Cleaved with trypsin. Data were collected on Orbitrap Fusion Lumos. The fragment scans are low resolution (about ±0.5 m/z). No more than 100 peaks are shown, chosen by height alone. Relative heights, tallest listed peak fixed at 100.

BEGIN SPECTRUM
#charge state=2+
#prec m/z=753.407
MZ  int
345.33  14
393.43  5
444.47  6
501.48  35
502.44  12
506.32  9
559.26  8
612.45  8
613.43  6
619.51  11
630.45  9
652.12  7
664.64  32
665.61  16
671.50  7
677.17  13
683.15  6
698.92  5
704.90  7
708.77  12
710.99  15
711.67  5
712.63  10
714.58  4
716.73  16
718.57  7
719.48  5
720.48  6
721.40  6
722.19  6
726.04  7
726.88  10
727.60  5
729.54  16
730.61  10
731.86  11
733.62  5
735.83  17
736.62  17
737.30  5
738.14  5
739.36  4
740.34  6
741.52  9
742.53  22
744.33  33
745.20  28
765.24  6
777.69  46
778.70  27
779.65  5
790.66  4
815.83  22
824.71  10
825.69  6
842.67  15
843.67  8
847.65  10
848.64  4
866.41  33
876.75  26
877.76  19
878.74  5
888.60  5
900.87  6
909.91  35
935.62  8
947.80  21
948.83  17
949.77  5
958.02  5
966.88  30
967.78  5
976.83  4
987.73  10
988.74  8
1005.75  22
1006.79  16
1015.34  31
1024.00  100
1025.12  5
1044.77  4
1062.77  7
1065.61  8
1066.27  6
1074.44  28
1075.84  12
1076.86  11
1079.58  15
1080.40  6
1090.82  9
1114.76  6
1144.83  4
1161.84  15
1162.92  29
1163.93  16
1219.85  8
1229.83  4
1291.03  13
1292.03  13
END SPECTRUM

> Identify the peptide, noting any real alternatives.
SQGASQAVLYGVGLR [0.99]

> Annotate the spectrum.
345.33 = y3; 444.47 = y4; 501.48 = y5; 502.44 = y5 isotope; 612.45 = b7-H2O; 630.45 = b7; 664.64 = y6; 665.61 = y6 isotope; 712.63 = b8-NH3; 729.54 = b8; 744.33 = p-H2O++; 777.69 = y7; 778.70 = y7 isotope; 824.71 = b9-H2O; 842.67 = b9; 843.67 = b9 isotope; 876.75 = y8; 947.80 = y9; 987.73 = b10-H2O; 1005.75 = b10; 1006.79 = b10 isotope; 1044.77 = b11-H2O; 1062.77 = b11; 1075.84 = y10; 1161.84 = b12; 1162.92 = y11; 1163.93 = y11 isotope; 1291.03 = y13; 1292.03 = y13 isotope

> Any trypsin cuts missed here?
No, none.

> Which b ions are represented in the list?
b7, b8, b9, b10, b11 and b12.

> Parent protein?
Dihydroxy-acid dehydratase (SELMODRAFT_420025, D8SAB2), residues 65 to 79; the same sequence is also encoded elsewhere (other genes: 3).